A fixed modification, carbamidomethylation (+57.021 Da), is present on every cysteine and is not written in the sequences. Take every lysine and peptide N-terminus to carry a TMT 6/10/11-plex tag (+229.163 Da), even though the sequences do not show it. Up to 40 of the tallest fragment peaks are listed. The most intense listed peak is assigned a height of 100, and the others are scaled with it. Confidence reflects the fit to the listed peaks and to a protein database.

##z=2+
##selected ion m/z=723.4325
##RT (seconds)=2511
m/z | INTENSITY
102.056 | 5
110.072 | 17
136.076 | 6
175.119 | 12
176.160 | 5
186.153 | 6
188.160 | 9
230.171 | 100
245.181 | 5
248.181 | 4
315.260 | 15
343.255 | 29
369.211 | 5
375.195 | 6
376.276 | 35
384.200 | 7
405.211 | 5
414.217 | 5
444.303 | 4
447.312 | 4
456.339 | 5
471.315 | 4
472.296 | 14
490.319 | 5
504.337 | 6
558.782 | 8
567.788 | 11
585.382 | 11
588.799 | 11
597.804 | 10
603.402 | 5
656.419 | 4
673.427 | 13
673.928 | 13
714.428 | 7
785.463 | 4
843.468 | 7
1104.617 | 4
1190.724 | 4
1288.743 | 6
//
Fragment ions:
mz,ion
376.276,y(1) +K
504.337,y(2) +Q
603.402,y(3) +V
343.255,b(1) +L
456.339,b(2) +I
585.382,b(3) +E
714.428,b(4) +E
843.468,b(5) +E
315.260,a(1)
102.056,immonium E
230.171,tag ion
Peptide call: LIEEEVQK
Confidence: secure
Competing matches: -
Modified residues: only the fixed ones
Chemical formula: C59[13C]8H114N12[15N]2O20
Theoretical neutral mass: 1444.8543 Da
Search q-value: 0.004
Species: Mus musculus
Neutral mass: 1444.850 Da

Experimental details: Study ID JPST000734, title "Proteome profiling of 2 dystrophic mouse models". Source species: Mus musculus. The protease here was trypsin. MS instrument: Q Exactive | fragmentation: HCD.